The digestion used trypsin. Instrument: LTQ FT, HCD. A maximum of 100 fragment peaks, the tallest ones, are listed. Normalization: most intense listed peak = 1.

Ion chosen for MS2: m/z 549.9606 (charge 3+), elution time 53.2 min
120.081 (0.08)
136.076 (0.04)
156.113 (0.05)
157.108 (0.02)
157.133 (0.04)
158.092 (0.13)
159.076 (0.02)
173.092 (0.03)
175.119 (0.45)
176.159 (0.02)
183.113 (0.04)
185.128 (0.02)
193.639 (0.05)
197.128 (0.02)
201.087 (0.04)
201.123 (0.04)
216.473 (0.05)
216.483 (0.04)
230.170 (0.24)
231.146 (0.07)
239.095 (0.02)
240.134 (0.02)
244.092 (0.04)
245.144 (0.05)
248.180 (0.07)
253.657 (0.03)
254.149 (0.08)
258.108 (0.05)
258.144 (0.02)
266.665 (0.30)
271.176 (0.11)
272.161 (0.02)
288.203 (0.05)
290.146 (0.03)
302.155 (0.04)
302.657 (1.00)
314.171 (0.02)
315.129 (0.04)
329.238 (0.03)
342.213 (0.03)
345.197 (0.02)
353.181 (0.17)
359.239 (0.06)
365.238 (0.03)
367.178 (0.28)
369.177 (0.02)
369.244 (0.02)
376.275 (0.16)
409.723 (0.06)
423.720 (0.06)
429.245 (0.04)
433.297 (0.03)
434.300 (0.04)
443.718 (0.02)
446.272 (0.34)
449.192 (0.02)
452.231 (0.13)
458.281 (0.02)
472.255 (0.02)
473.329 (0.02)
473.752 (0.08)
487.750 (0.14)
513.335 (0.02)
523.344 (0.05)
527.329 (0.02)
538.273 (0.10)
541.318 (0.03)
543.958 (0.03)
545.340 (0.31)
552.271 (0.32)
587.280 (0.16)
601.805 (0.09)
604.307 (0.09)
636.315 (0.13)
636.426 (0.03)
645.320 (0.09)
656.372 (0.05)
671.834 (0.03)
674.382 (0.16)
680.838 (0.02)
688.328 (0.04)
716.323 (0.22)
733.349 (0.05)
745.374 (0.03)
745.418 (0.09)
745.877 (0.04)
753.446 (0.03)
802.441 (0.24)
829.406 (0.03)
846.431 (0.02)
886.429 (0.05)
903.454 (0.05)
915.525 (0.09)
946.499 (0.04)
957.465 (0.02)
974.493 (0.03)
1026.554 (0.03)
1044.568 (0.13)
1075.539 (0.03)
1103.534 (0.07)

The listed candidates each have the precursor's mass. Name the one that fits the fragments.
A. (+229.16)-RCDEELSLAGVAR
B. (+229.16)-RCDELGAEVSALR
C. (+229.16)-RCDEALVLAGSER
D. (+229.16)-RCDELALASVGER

B, that is, (+229.16)-RCDELGAEVSALR. How many b and y ions does each candidate match? 9 for A, 27 for B, 9 for C and 12 for D.

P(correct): 99%
Fragment matches: {"302.66": "b3^2", "175.12": "y1", "446.27": "y4", "552.27": "b8^2", "545.34": "y5", "367.18": "b4^2", "802.44": "y8", "230.17": "intact tag", "716.32": "b4-NH3", "674.38": "y6", "587.28": "b3-NH3", "487.75": "b7^2", "636.32": "b10-H2O^2", "452.23": "b6^2", "1044.57": "y10", "158.09": "y1-NH3", "271.18": "y2-NH3", "604.31": "b3", "745.42": "y7", "915.53": "y9", "645.32": "b10^2", "601.81": "b9^2", "254.15": "int. SAL-H2O", "1103.53": "b8", "359.24": "y3", "423.72": "b5^2", "733.35": "b4", "193.64": "b1^2", "886.43": "b6-NH3", "903.45": "b6", "288.20": "y2", "245.14": "b2^2", "258.11": "int. GAE", "656.37": "y6-H2O", "946.50": "a7", "201.09": "int. AE", "429.25": "y4-NH3", "157.13": "int. AL-CO", "974.49": "b7", "342.21": "y3-NH3", "1075.54": "a8", "173.09": "int. AE-CO", "671.83": "b11-H2O^2", "543.96": "prec-H2O^3", "829.41": "b5-NH3", "1026.55": "y10-H2O", "159.08": "int. SA", "240.13": "int. VSA-H2O", "272.16": "int. SAL", "680.84": "b11^2", "472.26": "b2-NH3", "157.11": "y1-H2O", "957.47": "b7-NH3", "846.43": "b5", "527.33": "y5-H2O", "185.13": "int. AL", "443.72": "b6-NH3^2", "258.14": "int. VSA"}